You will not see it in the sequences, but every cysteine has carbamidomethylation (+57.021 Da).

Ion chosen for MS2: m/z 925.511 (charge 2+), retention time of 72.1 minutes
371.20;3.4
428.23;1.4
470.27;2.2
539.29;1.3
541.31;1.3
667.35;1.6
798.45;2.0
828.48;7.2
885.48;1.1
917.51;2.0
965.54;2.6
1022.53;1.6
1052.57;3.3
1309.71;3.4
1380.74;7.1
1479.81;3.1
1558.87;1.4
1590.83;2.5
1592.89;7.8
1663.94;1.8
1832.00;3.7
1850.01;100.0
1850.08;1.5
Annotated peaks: 1850.01 parent, 1592.89 y16, 828.48 y8, 1380.74 y14, 1309.71 y13, 371.20 b3, 1052.57 y10, 1479.81 y15, 965.54 y9, 1590.83 b16, 470.27 b4, 798.45 b8, 1663.94 y17, 667.35 b7-H2O, 1022.53 b10, 541.31 b5, 885.48 b9
Candidate peptides:
1. WALVAGSLSHPASLEALK (very strong, 99%)
Chemical formula: C85H136N22O24 | Matched intensity: 93% | Bonds covered: 9 of 17 | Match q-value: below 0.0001 | Measured neutral mass: 1849.007 Da | Residues whose order the peaks leave open: G6-L8, P11-A16, L17-K18

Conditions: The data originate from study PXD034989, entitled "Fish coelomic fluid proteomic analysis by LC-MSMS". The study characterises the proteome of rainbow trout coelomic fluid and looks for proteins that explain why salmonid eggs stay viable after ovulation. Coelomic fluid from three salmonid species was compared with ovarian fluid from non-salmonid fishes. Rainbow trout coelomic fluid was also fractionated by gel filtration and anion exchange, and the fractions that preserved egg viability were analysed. Digestion was done with trypsin. The spectra were recorded on timsTOF Pro.